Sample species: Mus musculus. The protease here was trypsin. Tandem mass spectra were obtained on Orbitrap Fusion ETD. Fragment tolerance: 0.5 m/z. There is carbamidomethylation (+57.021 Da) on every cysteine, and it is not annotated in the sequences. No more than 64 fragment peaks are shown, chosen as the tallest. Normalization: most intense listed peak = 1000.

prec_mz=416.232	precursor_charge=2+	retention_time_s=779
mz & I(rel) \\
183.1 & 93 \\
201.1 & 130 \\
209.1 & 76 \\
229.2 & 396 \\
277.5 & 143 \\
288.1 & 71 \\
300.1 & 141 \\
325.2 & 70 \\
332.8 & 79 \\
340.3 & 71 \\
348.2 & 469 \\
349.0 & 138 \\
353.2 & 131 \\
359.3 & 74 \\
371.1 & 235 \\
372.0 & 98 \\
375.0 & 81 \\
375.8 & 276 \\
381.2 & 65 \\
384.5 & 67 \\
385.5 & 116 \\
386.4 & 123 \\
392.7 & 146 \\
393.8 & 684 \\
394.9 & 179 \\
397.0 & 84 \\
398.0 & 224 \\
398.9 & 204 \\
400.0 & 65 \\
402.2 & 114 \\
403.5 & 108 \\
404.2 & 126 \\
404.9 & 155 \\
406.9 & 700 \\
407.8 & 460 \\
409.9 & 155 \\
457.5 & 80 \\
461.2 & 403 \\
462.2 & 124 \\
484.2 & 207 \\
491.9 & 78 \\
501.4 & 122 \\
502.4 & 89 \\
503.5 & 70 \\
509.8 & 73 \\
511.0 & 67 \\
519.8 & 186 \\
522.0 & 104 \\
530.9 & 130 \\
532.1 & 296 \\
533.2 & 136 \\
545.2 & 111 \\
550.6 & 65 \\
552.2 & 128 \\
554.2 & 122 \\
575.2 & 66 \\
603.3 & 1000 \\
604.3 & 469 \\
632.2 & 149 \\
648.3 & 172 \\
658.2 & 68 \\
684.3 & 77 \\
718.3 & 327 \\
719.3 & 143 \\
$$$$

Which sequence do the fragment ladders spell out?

Converting the precursor at m/z 416.232 (2+) to neutral mass gives 830.449 Da.

We read the y series from the C-terminus, starting from water plus a proton (19.018):
y? 348.2: +329.2 = an unassigned stretch
y? 461.2: +113.0 = L/I
y? 532.1: +70.9 = A
y? 603.3: +71.2 = A
y? 718.3: +115.0 = D
From the last y ion to the whole peptide (MH+): 113.2 = L/I

Start at 1.007 (a proton) and follow the b series from the N-terminus:
b2 229.2: +228.2 = a gap, perhaps D + L/I, or E + V, or M + P, or N + N
b3 300.1: +70.9 = A
b4 371.1: +71.0 = A
b5 484.2: +113.1 = L/I
Last b ion to whole peptide (MH+, less water): 329.2 = an unassigned stretch

That gives LDAAL[329.2 Da]; these steps do not settle the rest. Leu and Ile weigh the same, so both are written L.

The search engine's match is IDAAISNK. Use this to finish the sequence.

The gap of 329.2 is SNK, calculated 329.170.
Its calculated mass is 830.450 Da, and the precursor gives 830.449.

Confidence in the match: 0.99
Fragment annotation:
348.2	y3
461.2	y4
532.1	y5
603.3	y6
718.3	y7
229.2	b2
300.1	b3
371.1	b4
484.2	b5
353.2	b4-H2O
201.1	a2
406.9	precursor-H2O++
462.2	y4 M+1
533.2	y5 M+1
604.3	y6 M+1
719.3	y7 M+1